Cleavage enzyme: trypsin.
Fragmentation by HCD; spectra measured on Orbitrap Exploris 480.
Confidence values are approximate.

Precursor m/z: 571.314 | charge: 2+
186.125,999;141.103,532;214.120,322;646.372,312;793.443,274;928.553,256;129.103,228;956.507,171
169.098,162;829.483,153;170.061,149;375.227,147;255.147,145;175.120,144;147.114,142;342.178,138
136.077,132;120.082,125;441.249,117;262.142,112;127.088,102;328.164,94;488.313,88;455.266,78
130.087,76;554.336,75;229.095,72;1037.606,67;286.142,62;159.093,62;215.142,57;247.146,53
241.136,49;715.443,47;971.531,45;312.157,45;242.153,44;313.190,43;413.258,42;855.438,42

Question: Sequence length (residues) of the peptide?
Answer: The peptide is 8 residues long.

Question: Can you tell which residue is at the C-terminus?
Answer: Arginine (R).

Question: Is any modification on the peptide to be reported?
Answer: Yes, specifically carbamidomethylation on K1.

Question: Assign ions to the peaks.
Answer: 175.12 [y_1], 646.37 [y_5], 793.44 [y_6], 956.51 [y_7], 120.08 [imm F], 136.08 [imm Y]

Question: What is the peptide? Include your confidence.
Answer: K(+57.02)YFPLNFR 85% or (+57.02)-KYFPLNFR 5%